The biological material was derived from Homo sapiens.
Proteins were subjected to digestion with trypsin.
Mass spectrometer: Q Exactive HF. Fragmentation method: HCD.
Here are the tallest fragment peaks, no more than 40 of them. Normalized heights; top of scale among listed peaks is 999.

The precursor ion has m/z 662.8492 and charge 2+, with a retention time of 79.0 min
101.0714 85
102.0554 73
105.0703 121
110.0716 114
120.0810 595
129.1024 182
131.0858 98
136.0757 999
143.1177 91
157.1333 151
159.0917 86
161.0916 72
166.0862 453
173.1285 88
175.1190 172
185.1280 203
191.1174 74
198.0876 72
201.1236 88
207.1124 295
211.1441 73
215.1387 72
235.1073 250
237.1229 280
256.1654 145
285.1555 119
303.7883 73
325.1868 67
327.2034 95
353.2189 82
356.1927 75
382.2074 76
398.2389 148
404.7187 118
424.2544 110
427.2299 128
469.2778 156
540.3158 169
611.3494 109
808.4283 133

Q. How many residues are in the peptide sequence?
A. Length: 14 residues.

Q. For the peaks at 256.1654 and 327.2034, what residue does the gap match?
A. Gap: 71.0380 | Match: alanine (A) | Residue mass: 71.0371

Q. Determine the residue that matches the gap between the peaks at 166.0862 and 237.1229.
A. That is a gap of 71.0367, so it matches alanine (A) (residue mass 71.0371).

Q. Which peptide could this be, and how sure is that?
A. LAAAAAAAQSVYAF
Estimated probability: 0.99

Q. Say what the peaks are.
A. imm. Q 101.0714, imm. F 120.0810, imm. Y 136.0757, a2 157.1333, y1 166.0862, b2 185.1280, YA-CO internal 207.1124, YA internal 235.1073, y2 237.1229, b3 256.1654, AAAA internal 285.1555, b4 327.2034, b5 398.2389, b6 469.2778, b7 540.3158, b8 611.3494, b10-H2O 808.4283

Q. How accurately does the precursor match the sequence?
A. Calc. m/z 662.8484, error +1.2 ppm.

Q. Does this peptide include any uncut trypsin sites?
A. None were missed.

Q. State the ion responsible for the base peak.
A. Identity of m/z 136.0757: imm. Y - the immonium ion of tyrosine.

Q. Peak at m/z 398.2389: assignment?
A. You are looking at b5 at m/z 398.2389, which corresponds to the first 5 residues (LAAAA), charge 1+.